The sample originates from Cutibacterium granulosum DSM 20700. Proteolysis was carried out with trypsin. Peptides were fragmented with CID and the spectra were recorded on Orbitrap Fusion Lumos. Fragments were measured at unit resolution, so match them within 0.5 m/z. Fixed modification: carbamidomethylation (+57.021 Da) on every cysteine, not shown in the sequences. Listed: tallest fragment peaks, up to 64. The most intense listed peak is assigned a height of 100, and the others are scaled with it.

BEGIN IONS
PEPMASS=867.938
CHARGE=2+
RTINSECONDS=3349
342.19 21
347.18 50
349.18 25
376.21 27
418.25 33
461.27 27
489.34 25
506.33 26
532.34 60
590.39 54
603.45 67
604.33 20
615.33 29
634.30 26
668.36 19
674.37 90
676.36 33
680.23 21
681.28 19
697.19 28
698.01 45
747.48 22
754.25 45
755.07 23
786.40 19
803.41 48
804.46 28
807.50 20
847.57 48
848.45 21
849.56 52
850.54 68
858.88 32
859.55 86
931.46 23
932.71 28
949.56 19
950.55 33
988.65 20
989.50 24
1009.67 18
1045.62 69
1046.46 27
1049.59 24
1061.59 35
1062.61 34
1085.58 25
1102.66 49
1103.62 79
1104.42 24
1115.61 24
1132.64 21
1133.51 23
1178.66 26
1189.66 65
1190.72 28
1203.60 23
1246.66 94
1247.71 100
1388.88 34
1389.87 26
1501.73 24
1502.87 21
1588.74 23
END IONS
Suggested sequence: IDLFGSGGGQEAANALSK
P(correct): 99%
Other candidates: none in contention
PTMs: none; Share of listed intensity explained: 51%; Bonds covered: 16 of 17; Protein: Iron-sulfur cluster carrier protein (L860_08140, A0A9X5LSM9); Neutral mass: 1733.861 Da; Stretches of unproven order: I1-D2
Marked peaks: y3+ (347.18); y4+ (418.25); y5+ (532.34); y6+ (603.45); y7+ (674.37); y8+ (803.41); y9+ (931.46); y10+ (988.65); y11+ (1045.62); y12+ (1102.66); y13+ (1189.66); y14+ (1246.66); y16++ (754.25); b3+ (342.19); b4+ (489.34); b8+ (747.48); b9+ (804.46); b11+ (1061.59); b12+ (1132.64); b13+ (1203.60); b16+ (1501.73); b17+ (1588.74); y12-NH3+ (1085.58); b6-H2O+ (615.33); b9-H2O+ (786.40); b12-NH3+ (1115.61); a4+ (461.27); parent-H2O++ (858.88); y6+ isotope (604.33); y11+ isotope (1046.46); y13+ isotope (1190.72); b16+ isotope (1502.87)